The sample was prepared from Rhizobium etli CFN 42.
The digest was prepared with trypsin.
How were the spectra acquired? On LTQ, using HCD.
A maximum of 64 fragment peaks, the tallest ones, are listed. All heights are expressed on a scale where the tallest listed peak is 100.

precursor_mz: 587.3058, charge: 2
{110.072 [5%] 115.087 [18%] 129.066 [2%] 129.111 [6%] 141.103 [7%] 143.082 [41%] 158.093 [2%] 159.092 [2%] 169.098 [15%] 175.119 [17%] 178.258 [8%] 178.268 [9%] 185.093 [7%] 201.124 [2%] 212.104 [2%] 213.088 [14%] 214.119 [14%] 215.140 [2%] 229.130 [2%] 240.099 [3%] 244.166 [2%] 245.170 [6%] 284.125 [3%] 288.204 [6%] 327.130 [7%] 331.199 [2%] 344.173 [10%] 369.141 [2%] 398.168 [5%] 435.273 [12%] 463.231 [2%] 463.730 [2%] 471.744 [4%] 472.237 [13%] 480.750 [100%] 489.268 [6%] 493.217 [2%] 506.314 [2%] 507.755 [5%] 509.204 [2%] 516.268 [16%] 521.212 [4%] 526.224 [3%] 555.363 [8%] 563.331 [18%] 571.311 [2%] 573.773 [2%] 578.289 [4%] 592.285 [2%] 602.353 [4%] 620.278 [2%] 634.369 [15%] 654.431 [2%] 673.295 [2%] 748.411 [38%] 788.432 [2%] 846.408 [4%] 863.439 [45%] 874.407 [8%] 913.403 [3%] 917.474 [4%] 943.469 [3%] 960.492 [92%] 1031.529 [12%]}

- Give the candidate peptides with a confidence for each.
  AAAPDNAQFIR (prob. 99%)

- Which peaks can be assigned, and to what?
  175.119 y1 | 288.204 y2 | 435.273 y3 | 563.331 y4 | 634.369 y5 | 748.411 y6 | 863.439 y7 | 960.492 y8 | 480.750 y8^2 | 1031.529 y9 | 516.268 y9^2 | 143.082 b2 | 214.119 b3 | 158.093 y1-NH3 | 846.408 y7-NH3 | 943.469 y8-NH3 | 471.744 y8-H2O^2 | 472.237 y8-NH3^2 | 507.755 y9-NH3^2 | 115.087 a2 | 141.103 internal AP-CO | 169.098 internal AP | 185.093 internal PD-CO | 213.088 internal PD | 284.125 internal APD | 327.130 internal PDN | 398.168 internal APDN | 526.224 internal PDNAQ | 673.295 internal PDNAQF

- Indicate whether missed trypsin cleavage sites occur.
  None present.

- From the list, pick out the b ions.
  b2 and b3.

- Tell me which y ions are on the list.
  y1, y2, y3, y4, y5, y6, y7, y8 and y9.